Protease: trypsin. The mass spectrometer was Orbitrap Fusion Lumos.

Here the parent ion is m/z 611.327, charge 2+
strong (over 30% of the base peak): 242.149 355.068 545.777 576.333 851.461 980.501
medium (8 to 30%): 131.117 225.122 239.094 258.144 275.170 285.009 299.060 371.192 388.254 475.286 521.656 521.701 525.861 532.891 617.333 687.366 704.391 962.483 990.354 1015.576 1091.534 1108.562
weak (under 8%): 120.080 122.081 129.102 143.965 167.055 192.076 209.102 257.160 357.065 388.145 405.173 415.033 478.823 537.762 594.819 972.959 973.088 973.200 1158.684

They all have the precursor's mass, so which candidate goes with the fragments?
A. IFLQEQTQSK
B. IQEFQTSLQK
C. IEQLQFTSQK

Option: B; peptide: IQEFQTSLQK.

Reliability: 0.99
Ions assigned:
- y2, 275.170
- y3, 388.254
- y4, 475.286
- y5, 576.333
- y6, 704.391
- y7, 851.461
- y8, 980.501
- y9, 1108.562
- b2, 242.149
- b3, 371.192
- y1-H2O, 129.102
- y2-H2O, 257.160
- y2-NH3, 258.144
- y6-NH3, 687.366
- y8-H2O, 962.483
- y9-NH3, 1091.534
- y9-H2O 2+, 545.777
- b2-NH3, 225.122
- internal-QEF, 405.173
- immonium F, 120.080